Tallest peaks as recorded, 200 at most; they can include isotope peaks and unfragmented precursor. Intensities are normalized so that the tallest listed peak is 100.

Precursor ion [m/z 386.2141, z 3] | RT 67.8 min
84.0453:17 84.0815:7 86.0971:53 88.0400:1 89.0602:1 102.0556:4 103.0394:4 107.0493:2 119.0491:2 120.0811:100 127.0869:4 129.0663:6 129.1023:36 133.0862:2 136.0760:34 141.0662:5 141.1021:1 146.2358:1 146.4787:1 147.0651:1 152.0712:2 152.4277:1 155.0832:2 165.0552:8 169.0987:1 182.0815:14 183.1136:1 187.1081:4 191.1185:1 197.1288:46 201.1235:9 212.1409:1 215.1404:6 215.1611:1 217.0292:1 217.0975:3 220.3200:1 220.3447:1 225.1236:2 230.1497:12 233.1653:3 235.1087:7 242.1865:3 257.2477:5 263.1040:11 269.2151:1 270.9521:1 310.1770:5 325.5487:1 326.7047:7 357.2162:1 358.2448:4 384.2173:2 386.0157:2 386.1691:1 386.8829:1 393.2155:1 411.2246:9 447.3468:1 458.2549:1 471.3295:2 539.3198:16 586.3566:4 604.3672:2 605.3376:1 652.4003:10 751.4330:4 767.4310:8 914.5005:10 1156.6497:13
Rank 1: ELFDLKTKY
ID confidence: 99%
Modified residues: none
Molecular formula: C55H85N11O16
Calculated mass: 1155.6176 Da
Precursor mass error: +2.5 ppm
Share of listed intensity explained: 65%
Protein: Homeobox protein cut-like 1 (CUX1, P39880)
Protein positions: 210-218
Precursor neutral mass: 1155.620 Da
Order not fixed by the main ion series: E1-L2
Ion assignments: 84.0453 = imm. E-H2O, 84.0815 = imm. K-NH3, 86.0971 = imm. L/I, 88.0400 = imm. D, 102.0556 = a1, 120.0811 = imm. F, 136.0760 = imm. Y, 182.0815 = y1, 212.1409 = int KT-H2O, 215.1404 = a2, 225.1236 = b2-H2O, 230.1497 = int KT, 235.1087 = int FD-CO, 242.1865 = int LK, 263.1040 = int FD, 310.1770 = y2, 326.7047 = y5^2, 357.2162 = int DLK, 358.2448 = int KTK, 384.2173 = y6^2, 393.2155 = y3-H2O, 411.2246 = y3, 471.3295 = int LKTK, 539.3198 = y4, 652.4003 = y5, 767.4310 = y6, 914.5005 = y7

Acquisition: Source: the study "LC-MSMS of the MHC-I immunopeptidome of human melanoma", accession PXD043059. The sample material stems from Homo sapiens. Sample details: extract: MHC class I immunoprecipitated peptides. Measurement was carried out with no protease digestion. Measured on orbitrap.